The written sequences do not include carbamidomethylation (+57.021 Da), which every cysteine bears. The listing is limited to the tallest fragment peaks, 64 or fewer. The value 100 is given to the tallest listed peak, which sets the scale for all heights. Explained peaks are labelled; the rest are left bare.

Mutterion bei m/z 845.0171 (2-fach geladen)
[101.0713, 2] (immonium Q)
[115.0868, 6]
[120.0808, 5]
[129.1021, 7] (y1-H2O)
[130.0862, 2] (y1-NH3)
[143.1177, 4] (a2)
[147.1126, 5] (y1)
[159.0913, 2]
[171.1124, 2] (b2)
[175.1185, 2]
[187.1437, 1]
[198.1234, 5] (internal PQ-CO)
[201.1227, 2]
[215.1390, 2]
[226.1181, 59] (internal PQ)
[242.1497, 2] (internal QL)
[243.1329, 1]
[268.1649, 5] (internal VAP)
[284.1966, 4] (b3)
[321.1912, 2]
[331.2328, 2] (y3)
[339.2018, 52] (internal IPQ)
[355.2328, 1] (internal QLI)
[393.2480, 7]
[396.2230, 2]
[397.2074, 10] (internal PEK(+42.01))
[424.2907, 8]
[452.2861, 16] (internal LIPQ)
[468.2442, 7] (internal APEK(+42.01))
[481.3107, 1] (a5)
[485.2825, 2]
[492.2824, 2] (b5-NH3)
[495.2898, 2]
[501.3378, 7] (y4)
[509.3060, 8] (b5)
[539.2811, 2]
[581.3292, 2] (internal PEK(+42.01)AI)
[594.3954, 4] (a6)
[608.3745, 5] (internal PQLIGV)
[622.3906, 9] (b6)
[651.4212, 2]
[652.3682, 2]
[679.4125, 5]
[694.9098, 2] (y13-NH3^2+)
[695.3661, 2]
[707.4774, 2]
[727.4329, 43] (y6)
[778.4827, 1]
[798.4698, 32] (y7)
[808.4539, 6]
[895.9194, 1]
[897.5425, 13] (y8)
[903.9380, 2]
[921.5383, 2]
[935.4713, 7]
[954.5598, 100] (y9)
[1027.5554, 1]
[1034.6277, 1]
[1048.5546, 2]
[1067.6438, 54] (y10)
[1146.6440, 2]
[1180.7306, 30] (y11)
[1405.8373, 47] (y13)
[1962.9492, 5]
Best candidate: GLIPQLIGVAPEK(+42.01)AIK, 0.70; or GLLPQLLGVAPEK(+42.01)AIK, 0.30
The I/L forms fit the peaks equally well.
Measured neutral mass: 1688.020 Da

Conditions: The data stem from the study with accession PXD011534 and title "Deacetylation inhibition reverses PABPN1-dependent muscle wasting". Organism of origin: Mus musculus. Recorded for this sample: genotype: PABPN1 knockdown (shRNA); extract: acetyl-lysine peptide enrichment. The proteins had been digested by trypsin. The experiment used Q Exactive as its mass spectrometer.